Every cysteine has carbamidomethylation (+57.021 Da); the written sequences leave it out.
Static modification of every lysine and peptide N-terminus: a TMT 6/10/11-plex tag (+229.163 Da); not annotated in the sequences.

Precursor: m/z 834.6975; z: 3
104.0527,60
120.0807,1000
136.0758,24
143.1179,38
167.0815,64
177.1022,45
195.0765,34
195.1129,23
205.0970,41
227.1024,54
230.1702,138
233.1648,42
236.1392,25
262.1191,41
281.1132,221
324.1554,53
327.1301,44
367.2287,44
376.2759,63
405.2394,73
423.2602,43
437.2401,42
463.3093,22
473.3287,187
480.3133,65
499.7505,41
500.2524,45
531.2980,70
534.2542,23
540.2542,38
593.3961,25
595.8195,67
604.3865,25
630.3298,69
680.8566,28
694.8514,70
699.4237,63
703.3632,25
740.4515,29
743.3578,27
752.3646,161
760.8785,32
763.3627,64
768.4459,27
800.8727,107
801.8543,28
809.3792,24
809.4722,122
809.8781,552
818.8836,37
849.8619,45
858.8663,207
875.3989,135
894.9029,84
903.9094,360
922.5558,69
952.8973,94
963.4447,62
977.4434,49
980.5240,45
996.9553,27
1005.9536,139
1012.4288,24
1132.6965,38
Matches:
#1 KEESEES[Phospho]EDDMGFGLFD (0.90)
Mods: phosphorylation on S7 | Formula: C98[13C]8H159N20[15N]2O43PS | Calculated mass: 2501.0599 Da | Explained intensity: 64% | Observed mass: 2501.071 Da | Residues the ladder does not order: K1-E3, S4-E5, S7-D10, M11-G12, F13-L15, F16-D17
Annotated peaks:
120.0807	imm. F
809.8781	b10-H3PO4 2+
903.9094	b12-H3PO4 2+
281.1132	y2
858.8663	b10 2+
752.3646	b9-H3PO4 2+
1005.9536	b14-H3PO4 2+
230.1702	cleaved tag
875.3989	b11-H3PO4 2+
952.8973	b12 2+
694.8514	b8-H3PO4 2+
531.2980	b5 2+
630.3298	b7-H3PO4 2+
595.8195	b6 2+
104.0527	imm. M
977.4434	b13-H3PO4 2+
177.1022	int. GF-CO
849.8619	b10-H2O 2+
423.2602	b3 2+
205.0970	int. GF
262.1191	int. GFG

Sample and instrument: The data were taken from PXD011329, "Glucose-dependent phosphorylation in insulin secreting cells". The biological material was derived from Rattus norvegicus. Recorded for this sample: strain: INS-1E; material: cell lysate; medium: Krebs-Ringer bicarbonate HEPES buffer; extract: TiO2 phosphopeptide-enriched; multiplexed conditions: high glucose 16.7 mM and low glucose 2.5 mM at 5, 30 and 60 min. Protein cleavage by trypsin. Acquisition instrument: LTQ Orbitrap Elite.